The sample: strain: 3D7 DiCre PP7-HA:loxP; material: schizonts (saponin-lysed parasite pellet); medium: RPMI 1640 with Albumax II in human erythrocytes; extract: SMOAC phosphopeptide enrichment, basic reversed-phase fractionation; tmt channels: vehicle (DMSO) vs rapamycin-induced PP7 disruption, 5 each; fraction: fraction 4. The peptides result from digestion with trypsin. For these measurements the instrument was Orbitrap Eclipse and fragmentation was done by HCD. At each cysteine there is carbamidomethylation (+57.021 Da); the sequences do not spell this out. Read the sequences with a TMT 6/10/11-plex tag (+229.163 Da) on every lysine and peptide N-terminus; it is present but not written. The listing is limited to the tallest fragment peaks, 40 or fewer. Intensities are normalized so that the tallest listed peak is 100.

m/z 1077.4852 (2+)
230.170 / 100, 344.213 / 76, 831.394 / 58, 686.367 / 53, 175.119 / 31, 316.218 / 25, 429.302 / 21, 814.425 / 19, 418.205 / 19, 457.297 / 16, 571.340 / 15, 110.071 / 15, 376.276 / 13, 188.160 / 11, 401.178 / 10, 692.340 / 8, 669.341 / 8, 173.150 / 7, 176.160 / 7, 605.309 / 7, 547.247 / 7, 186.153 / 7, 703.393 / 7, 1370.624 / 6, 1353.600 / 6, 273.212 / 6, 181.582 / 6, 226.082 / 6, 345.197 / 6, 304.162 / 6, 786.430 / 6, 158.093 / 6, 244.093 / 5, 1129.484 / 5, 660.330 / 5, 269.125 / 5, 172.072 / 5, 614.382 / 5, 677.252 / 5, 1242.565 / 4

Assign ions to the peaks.
175.119 y1 +R | 304.162 y2 +E | 418.205 y3 +N | 547.247 y4 +E | 660.330 y5 +I | 831.394 y7 +GN | 344.213 b1 +N | 457.297 b2 +I | 571.340 b3 +N | 686.367 b4 +D | 814.425 b5 +Q | 158.093 y1-NH3 | 401.178 y3-NH3 | 1129.484 y10-H3PO4 | 1242.565 y11-H3PO4 | 1370.624 y12-H3PO4 | 669.341 b4-NH3 | 316.218 a1 | 429.302 a2 | 786.430 a5 | 172.072 GN internal | 244.093 DQ internal | 230.170 cleaved tag

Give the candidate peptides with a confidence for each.
NINDQIS[Phospho]NDGNIENER - near certain

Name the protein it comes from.
Uncharacterized protein (PF3D7_1320700, Q8IEA7), residues 866 to 881.